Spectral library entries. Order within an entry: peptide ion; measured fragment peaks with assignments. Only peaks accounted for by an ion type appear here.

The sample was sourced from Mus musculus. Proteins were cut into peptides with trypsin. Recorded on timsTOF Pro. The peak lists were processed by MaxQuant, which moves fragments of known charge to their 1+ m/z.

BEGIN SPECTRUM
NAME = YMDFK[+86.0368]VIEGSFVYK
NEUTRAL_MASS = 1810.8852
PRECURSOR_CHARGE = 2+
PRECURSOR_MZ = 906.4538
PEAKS
'267.12' '291' "a2"
'295.11' '69' "b2"
'409.24' '79' "y3"
'410.14' '285' "b3"
'477.23' '169' "int. DFK[+86.0368]"
'529.21' '80' "a4"
'556.31' '174' "y4"
'557.21' '176' "b4"
'643.35' '66' "y5"
'700.36' '671' "y6"
'743.34' '158' "b12-NH3^2"
'771.34' '789' "b5"
'829.41' '598' "y7"
'870.41' '648' "b6"
'942.49' '1000' "y8"
'1041.56' '953' "y9"
'1255.69' '101' "y10"
'1402.76' '326' "y11"
END SPECTRUM
Match probability: 90%